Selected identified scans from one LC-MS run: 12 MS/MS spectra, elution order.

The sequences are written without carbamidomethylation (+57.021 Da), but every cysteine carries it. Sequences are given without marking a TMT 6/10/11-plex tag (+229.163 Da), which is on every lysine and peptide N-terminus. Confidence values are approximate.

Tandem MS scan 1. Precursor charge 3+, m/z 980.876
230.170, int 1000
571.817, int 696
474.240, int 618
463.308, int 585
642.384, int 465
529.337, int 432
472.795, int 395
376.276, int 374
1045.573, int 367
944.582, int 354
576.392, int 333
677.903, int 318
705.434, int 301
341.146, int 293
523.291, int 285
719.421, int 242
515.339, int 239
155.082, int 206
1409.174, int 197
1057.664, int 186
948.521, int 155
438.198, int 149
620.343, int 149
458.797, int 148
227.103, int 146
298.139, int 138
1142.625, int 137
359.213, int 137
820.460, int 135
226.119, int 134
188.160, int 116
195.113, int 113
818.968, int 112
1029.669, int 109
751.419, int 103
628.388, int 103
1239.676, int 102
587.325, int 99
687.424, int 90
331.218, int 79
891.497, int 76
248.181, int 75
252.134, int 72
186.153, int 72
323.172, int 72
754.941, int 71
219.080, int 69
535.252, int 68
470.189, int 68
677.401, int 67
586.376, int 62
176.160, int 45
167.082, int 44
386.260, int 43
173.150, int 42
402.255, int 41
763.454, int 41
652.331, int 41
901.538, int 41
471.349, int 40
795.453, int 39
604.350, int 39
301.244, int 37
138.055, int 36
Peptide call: EDLKIPEAM(ox)AQPPPGADELSK via the M+1 peak
Probability: 99%
Modified residues: oxidation on M9
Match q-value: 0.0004
Order taken from the database: P6-E7, A10-Q11
Peak assignments:
mz,ion
155.082,internal PG
195.113,internal PP
219.080,internal AM(ox)
226.119,internal QP
227.103,internal PE
230.170,tag ion
252.134,internal PPG
298.139,internal PEA
323.172,internal QPP
331.218,a1+
341.146,internal PGAD
359.213,b1+
376.276,y1+
438.198,internal PPGAD
463.308,y2+
470.189,internal PGADE
471.349,internal LK
472.795,b4++
474.240,b2+
523.291,y8++
529.337,b5++
535.252,internal PPPGAD
571.817,y9++
576.392,y3+
586.376,internal DLK
587.325,b3+
620.343,y10++
642.384,b7++
677.903,b8++
687.424,y4-H2O+
705.434,y4+
751.419,b9++
820.460,y5+
891.497,y6+
944.582,b4+
948.521,y7+
1029.669,a5+
1045.573,y8+
1057.664,b5+
1142.625,y9+
1239.676,y10+

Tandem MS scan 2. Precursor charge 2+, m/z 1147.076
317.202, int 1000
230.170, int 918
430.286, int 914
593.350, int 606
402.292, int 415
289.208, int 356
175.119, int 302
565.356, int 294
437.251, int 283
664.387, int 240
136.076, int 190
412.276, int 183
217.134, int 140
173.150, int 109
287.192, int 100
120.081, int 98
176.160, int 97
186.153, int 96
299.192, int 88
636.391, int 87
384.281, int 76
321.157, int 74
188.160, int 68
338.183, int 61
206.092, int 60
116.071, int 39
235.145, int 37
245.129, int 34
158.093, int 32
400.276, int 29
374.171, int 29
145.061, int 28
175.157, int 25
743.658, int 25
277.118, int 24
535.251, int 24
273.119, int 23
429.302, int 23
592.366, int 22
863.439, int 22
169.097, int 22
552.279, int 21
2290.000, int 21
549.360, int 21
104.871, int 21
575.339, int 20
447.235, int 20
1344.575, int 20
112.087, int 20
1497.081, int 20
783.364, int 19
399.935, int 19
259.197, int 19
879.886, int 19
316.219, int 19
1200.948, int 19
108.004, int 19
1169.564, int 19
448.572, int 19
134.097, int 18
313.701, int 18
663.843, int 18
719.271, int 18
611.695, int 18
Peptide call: SLYAPFESGQLSGSSDVYR via the M+1 peak
Probability: 99%
Modified residues: only the fixed ones
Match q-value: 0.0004
Order taken from the database: P5-S12, G13-S15
Peak assignments:
mz,ion
112.087,imm. R-NH3
120.081,imm. F
136.076,imm. Y
145.061,internal SG
158.093,y1-NH3+
169.097,internal AP
175.119,y1+
217.134,internal PF-CO
230.170,tag ion
245.129,internal PF
273.119,internal SGQ
277.118,internal FE
289.208,a1+
317.202,b1+
321.157,y2-NH3+
338.183,y2+
374.171,internal PFE
402.292,a2+
412.276,b2-H2O+
430.286,b2+
437.251,y3+
535.251,y4-NH3+
552.279,y4+
565.356,a3+
575.339,b3-H2O+
593.350,b3+
636.391,a4+
664.387,b4+
783.364,y7+

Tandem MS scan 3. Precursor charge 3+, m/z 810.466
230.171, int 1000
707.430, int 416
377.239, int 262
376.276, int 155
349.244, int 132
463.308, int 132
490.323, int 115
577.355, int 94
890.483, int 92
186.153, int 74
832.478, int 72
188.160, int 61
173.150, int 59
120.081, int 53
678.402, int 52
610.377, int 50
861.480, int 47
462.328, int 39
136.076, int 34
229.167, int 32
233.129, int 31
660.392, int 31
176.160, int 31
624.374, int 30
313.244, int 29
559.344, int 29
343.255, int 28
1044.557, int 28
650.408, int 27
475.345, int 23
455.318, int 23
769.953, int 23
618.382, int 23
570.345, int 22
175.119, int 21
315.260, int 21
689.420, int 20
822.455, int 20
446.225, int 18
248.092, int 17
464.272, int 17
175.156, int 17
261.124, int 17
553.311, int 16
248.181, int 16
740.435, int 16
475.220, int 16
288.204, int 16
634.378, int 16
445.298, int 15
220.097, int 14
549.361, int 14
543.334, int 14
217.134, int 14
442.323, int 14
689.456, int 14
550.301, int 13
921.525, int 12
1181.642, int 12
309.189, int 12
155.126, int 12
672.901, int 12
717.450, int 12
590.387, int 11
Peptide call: FLSTPDKPYVDPFSK via the M+1 peak
Probability: 99%
Modified residues: only the fixed ones
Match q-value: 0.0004
Order taken from the database: P5-D6
Peak assignments:
mz,ion
120.081,imm. F
136.076,imm. Y
230.171,tag ion
233.129,internal PY-CO
261.124,internal PY
349.244,a1+
376.276,y1+
377.239,b1+
445.298,y2-H2O+
455.318,internal KP
462.328,a2+
463.308,y2+
475.220,internal PYVD
490.323,b2+
549.361,a3+
559.344,b3-H2O+
570.345,internal PDK
577.355,b3+
610.377,y3+
618.382,internal KPY
624.374,b7++
650.408,a4+
660.392,b4-H2O+
672.901,b8++
678.402,b4+
689.420,y4-H2O+
707.430,y4+
717.450,internal KPYV
769.953,y9++
822.455,y5+
861.480,b11++
890.483,b6+
921.525,y6+
1181.642,y8+

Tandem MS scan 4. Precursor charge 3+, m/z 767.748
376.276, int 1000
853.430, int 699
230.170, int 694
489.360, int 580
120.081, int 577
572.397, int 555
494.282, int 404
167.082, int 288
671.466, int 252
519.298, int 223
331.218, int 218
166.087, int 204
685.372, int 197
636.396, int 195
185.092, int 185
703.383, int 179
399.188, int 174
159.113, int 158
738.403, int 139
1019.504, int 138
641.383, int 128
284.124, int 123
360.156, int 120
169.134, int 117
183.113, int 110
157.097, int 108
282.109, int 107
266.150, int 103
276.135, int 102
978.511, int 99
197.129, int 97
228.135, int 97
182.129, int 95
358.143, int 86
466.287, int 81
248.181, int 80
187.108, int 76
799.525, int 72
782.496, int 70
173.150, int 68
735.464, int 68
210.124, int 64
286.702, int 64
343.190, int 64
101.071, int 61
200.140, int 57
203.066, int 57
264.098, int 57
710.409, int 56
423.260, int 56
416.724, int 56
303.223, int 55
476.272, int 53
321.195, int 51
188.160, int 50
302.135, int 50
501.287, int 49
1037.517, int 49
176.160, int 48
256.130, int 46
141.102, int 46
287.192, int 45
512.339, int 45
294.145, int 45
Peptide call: TYPFDPSVDSVQVM(ox)LK via the M+1 peak
Probability: 99%
Modified residues: oxidation on M14
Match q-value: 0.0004
Order taken from the database: P3-F4, P6-S7, V8-Q12
Peak assignments:
mz,ion
101.071,imm. Q
120.081,imm. F
157.097,internal PS-CO
159.113,internal SV-CO
167.082,internal PS-H2O
185.092,internal PS
187.108,internal SV
200.140,internal VQ-CO
203.066,internal DS
228.135,internal VQ
230.170,tag ion
284.124,internal SVD-H2O
302.135,internal SVD
303.223,a1+
331.218,b1+
360.156,internal PFD
376.276,y1+
399.188,internal DPSV
466.287,a2+
476.272,b2-H2O+
489.360,y2+
494.282,b2+
572.397,y3-CH4SO+
636.396,y3+
671.466,y4-CH4SO+
710.409,a4+
735.464,y4+
738.403,b4+
799.525,y5-CH4SO+
853.430,b5+
1019.504,b7-H2O+
1037.517,b7+

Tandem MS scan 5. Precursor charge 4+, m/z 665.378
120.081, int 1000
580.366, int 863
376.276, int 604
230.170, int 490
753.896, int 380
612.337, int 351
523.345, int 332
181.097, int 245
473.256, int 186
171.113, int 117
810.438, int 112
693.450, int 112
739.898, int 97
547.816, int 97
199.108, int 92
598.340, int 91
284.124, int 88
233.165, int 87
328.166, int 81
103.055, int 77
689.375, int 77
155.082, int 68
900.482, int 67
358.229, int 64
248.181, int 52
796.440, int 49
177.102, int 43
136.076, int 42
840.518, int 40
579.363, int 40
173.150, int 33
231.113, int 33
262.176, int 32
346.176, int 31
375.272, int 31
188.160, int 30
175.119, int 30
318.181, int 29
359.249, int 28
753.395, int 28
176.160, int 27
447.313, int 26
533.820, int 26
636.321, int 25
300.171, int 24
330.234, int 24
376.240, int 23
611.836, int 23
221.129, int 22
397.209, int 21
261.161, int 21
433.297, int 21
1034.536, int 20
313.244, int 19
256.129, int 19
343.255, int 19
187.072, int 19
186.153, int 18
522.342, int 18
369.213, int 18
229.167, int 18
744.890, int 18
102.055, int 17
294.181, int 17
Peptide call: QDYTKEPGEIPTFLGFK via the M+1 peak
Probability: 99%
Modified residues: only the fixed ones
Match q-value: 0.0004
Order taken from the database: T4-K5, P7-G8, P11-T12
Peak assignments:
mz,ion
102.055,imm. E
120.081,imm. F
136.076,imm. Y
155.082,internal PG
171.113,internal LG
181.097,internal PT-H2O
187.072,internal GE
199.108,internal PT
230.170,tag ion
233.165,internal FL-CO
261.161,internal FL
262.176,y2++
284.124,internal EPG
318.181,internal FLG
328.166,internal PTF-H2O
330.234,a1+
346.176,internal PTF
358.229,b1+
359.249,y1-NH3+
376.276,y1+
397.209,internal PGEI
473.256,b2+
523.345,y2+
547.816,b5++
580.366,y3+
612.337,b6++
636.321,b3+
689.375,b8++
693.450,y4+
744.890,b9-H2O++
753.896,b9++
810.438,b10++
840.518,y5+
900.482,b12-H2O++

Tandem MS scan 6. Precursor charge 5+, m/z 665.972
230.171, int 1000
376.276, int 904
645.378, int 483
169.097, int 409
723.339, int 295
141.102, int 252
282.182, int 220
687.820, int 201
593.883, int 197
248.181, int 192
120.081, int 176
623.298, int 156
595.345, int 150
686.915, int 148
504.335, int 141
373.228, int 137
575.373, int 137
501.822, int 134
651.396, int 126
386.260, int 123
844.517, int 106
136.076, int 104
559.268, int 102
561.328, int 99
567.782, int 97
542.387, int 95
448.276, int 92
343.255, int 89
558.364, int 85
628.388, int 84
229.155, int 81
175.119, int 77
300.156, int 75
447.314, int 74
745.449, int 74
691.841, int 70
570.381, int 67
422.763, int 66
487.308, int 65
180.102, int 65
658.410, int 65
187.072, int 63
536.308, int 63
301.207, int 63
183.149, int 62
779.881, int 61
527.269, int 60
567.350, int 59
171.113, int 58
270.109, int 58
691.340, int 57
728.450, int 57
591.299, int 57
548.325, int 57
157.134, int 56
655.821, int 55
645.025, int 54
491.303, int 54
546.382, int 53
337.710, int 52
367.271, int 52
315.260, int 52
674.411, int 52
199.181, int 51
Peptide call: GFM(ox)HLDNGQEAIPALIADAIKPGDK via the M+1 peak
Probability: 98%
Modified residues: oxidation on M3
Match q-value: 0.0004
Taxon: Emiliania huxleyi
Order taken from the database: G1-G8, P13-I16
Peak assignments:
mz,ion
120.081,imm. F
230.171,tag ion
270.109,internal PGD
282.182,internal AIP
300.156,internal IAD
376.276,y1+
491.303,y2+
501.822,y5++
542.387,internal AIK
548.325,y3+
558.364,y6++
559.268,b8++
593.883,y7++
623.298,b9++
645.378,y4+
651.396,y8++
686.915,y9++
687.820,b10++
723.339,b11++
779.881,b12++

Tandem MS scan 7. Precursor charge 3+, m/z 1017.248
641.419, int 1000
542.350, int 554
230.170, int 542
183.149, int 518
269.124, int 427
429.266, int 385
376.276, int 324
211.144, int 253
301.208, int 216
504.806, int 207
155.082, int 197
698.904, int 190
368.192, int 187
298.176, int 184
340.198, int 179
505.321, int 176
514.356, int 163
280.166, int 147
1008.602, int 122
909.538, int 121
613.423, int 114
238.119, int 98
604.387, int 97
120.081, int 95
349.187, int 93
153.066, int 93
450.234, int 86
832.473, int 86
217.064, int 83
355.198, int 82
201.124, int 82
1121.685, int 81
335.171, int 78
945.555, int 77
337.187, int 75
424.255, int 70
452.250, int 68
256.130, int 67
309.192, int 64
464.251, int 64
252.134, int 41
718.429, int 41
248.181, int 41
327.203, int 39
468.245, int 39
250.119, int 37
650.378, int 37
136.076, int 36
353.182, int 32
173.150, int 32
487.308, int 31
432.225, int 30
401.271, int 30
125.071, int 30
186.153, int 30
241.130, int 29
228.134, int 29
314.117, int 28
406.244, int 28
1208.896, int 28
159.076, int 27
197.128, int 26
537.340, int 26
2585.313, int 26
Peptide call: AQLVPGNVLPLSSM(ox)PPGTVINNVEK via the M+1 peak
Probability: 98%
Modified residues: oxidation on M14
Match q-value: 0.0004
Order taken from the database: P5-N7, P10-M14, P16-V19
Peak assignments:
mz,ion
155.082,internal PG
159.076,internal GT
183.149,internal LP-CO
197.128,internal VP
201.124,internal LS
211.144,internal LP
228.134,internal IN
230.170,tag ion
238.119,internal PGT-H2O
252.134,internal PPG
256.130,internal PGT
269.124,internal PGN
280.166,internal PLS-H2O
298.176,internal PLS
301.208,b1+
327.203,internal NVL
353.182,internal PPGT
355.198,internal PGTV
368.192,internal VPGN
376.276,y1+
401.271,a2+
424.255,internal NVLP
429.266,b2+
452.250,internal PPGTV
487.308,y2-H2O+
505.321,y2+
514.356,a3+
542.350,b3+
604.387,y3+
613.423,a4+
641.419,b4+
650.378,y10++
698.904,y11++
718.429,y4+
832.473,y5+
909.538,b7+
945.555,y6+
1008.602,b8+
1121.685,b9+

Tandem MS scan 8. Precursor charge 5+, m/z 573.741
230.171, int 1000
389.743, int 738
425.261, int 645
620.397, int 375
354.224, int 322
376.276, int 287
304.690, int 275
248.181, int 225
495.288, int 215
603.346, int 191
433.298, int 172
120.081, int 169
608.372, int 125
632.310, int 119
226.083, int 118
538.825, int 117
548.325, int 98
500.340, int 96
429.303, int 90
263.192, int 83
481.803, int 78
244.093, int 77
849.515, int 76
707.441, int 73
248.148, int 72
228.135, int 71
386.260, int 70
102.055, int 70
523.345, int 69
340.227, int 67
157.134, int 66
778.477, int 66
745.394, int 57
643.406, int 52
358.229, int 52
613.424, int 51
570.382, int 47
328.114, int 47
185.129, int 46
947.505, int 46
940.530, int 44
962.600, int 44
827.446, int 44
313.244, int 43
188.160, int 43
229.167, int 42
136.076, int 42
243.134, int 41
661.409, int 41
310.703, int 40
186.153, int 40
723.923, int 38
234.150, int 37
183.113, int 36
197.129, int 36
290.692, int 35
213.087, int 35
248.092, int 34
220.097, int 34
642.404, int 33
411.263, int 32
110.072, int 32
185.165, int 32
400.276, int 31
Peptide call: QHLVAALNEVLAAKPDDPFK via the M+1 peak
Probability: 99%
Modified residues: only the fixed ones
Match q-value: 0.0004
Order taken from the database: V10-L11, A12-K14, P15-D17
Peak assignments:
mz,ion
102.055,imm. E
110.072,imm. H
120.081,imm. F
157.134,internal AL-CO
185.129,internal AL
213.087,internal PD
226.083,internal NE-H2O
228.135,internal LN
230.171,tag ion
244.093,internal NE
248.148,b2++
304.690,b3++
310.703,y3++
328.114,internal PDD
354.224,b4++
358.229,b1+
376.276,y1+
389.743,b5++
425.261,b6++
429.303,internal AK
481.803,b7++
495.288,b2+
500.340,internal AAK
523.345,y2+
538.825,b8++
603.346,b9++
608.372,b3+
613.424,internal LAAK
620.397,y3+
707.441,b4+
723.923,y9++
778.477,b5+
849.515,b6+
947.505,y6+
962.600,b7+

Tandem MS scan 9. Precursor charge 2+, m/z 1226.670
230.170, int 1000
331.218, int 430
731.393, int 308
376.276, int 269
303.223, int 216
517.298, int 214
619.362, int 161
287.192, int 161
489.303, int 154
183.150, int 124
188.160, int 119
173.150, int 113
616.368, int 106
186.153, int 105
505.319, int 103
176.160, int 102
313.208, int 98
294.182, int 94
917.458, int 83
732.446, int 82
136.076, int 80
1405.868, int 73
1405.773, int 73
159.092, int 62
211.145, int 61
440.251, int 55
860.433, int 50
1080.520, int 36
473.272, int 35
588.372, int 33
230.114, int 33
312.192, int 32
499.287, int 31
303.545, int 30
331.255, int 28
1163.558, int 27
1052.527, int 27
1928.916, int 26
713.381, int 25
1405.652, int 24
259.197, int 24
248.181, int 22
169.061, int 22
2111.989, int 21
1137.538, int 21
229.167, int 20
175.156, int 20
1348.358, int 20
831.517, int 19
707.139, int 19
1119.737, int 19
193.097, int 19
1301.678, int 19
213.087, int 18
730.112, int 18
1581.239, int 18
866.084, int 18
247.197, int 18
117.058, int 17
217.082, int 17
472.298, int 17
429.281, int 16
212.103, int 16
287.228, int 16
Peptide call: TWVDEGYTPLTQVINEK via the M+1 peak
Probability: 99%
Modified residues: only the fixed ones
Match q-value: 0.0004
Order taken from the database: T8-Q12
Peak assignments:
mz,ion
136.076,imm. Y
159.092,imm. W
183.150,internal PL-CO
211.145,internal PL
212.103,internal TQ-H2O
230.114,internal TQ
230.170,tag ion
294.182,internal TPL-H2O
303.223,a1+
312.192,internal TPL
331.218,b1+
376.276,y1+
440.251,internal PLTQ
489.303,a2+
499.287,b2-H2O+
505.319,y2+
517.298,b2+
588.372,a3+
616.368,b3+
619.362,y3+
713.381,b4-H2O+
731.393,b4+
732.446,y4+
831.517,y5+
860.433,b5+
917.458,b6+
1052.527,a7+
1080.520,b7+
1163.558,b8-H2O+

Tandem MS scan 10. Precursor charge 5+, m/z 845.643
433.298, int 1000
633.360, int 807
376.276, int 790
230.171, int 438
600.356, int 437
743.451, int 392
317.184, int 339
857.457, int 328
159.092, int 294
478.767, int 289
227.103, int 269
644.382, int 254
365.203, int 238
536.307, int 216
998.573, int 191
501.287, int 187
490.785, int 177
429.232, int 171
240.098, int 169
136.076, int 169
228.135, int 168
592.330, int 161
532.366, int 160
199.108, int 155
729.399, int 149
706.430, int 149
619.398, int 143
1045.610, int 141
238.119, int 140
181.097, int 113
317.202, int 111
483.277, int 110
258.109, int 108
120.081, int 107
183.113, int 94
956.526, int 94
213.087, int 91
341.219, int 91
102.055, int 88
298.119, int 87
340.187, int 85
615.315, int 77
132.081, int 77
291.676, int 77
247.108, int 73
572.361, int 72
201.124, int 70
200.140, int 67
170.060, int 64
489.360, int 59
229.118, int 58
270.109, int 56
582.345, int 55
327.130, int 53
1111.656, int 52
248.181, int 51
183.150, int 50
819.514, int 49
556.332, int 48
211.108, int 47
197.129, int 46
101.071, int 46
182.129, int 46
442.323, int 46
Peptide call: SPSVEQVQVVLSTEGRPLDADIELWQGPDNTPCK via the M+1 peak
Probability: 90%
Modified residues: only the fixed ones
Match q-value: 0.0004
Order taken from the database: P2-S3, Q8-T31
Peak assignments:
mz,ion
101.071,imm. Q
102.055,imm. E
159.092,imm. W
230.171,tag ion
270.109,internal GPD
317.184,y3++
317.202,b1+
327.130,internal PDN
376.276,y1+
483.277,b3-H2O+
501.287,b3+
536.307,y2+
572.361,a4+
582.345,b4-H2O+
600.356,b4+
633.360,y3+
729.399,b5+
857.457,b6+
956.526,b7+

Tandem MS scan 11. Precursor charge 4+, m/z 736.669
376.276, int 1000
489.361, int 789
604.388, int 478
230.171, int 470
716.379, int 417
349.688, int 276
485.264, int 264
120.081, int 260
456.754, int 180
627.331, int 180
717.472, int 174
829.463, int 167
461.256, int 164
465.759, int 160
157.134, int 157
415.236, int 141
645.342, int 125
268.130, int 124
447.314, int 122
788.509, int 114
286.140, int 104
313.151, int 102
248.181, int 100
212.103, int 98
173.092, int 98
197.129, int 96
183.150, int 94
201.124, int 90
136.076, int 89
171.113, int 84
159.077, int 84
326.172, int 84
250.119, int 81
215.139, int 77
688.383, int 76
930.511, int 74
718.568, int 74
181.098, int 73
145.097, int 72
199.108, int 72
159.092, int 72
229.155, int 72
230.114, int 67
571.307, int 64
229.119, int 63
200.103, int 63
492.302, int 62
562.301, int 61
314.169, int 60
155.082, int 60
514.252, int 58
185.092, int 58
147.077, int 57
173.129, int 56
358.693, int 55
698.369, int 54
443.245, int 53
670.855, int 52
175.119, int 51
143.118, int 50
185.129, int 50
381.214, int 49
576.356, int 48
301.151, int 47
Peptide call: GSSPSALTGATAQLPTSLDGLAIDLK via the M+1 peak
Probability: 90%
Modified residues: only the fixed ones
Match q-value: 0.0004
Order taken from the database: G1-S3, P4-S5, G9-L21
Peak assignments:
mz,ion
143.118,internal GL-CO
145.097,internal AT-CO
155.082,internal AT-H2O
157.134,internal AL-CO
159.077,internal SA
171.113,internal GL
173.092,internal AT
173.129,internal SL-CO
181.098,internal PT-H2O
185.092,internal SP
185.129,internal AL
197.129,internal LT-H2O
199.108,internal PT
200.103,internal AQ
201.124,internal SL
212.103,internal TGA-H2O
215.139,internal LT
229.119,internal LD
230.114,internal TGA
230.171,tag ion
268.130,internal PTS-H2O
286.140,internal PTS
301.151,internal TAQ
376.276,y1+
443.245,b3-H2O+
461.256,b3+
489.361,y2+
514.252,internal PTSLD
604.388,y3+
627.331,b5-H2O+
645.342,b5+
688.383,a6+
698.369,b6-H2O+
716.379,b6+
717.472,y4+
788.509,y5+
829.463,b7+
930.511,b8+

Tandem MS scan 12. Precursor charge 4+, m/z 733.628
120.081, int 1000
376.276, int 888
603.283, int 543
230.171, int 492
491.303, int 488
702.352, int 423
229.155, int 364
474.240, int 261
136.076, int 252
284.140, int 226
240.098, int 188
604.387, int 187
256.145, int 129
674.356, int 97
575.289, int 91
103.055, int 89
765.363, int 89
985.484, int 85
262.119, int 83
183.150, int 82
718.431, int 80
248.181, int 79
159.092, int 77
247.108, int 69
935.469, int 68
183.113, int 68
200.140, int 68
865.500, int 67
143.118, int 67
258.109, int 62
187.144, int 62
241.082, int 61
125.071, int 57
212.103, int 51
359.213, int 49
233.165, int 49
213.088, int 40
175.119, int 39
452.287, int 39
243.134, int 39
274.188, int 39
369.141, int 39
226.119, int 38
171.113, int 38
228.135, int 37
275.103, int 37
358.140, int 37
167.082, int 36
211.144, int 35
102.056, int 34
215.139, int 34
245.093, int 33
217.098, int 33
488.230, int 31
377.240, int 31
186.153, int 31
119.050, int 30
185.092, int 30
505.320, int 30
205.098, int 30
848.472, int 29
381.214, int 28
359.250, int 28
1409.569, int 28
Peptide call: EDEVPWFGIEQEYTLFNLDK via the M+1 peak
Probability: 95%
Modified residues: only the fixed ones
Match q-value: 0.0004
Order taken from the database: P5-W6, F7-L15
Peak assignments:
mz,ion
102.056,imm. E
120.081,imm. F
136.076,imm. Y
143.118,internal GI-CO
159.092,imm. W
171.113,internal GI
187.144,internal TL-CO
200.140,internal NL-CO
205.098,internal FG
215.139,internal TL
228.135,internal NL
230.171,tag ion
240.098,internal EQ-H2O
243.134,internal IE
256.145,internal PW-CO
258.109,internal EQ
262.119,internal FN
284.140,internal PW
359.213,b1+
359.250,y1-NH3+
376.276,y1+
474.240,b2+
488.230,internal PWFG
491.303,y2+
575.289,a3+
603.283,b3+
604.387,y3+
674.356,a4+
702.352,b4+
718.431,y4+
848.472,y5-NH3+
865.500,y5+
985.484,b6+

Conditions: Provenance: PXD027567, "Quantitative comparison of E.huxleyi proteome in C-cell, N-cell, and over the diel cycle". Species sampled: Emiliania huxleyi. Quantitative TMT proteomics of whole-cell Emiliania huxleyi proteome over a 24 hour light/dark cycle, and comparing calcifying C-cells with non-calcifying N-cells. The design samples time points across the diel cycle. Peptides were generated by digestion with trypsin. Precursors were fragmented using HCD; instrument: Q Exactive HF.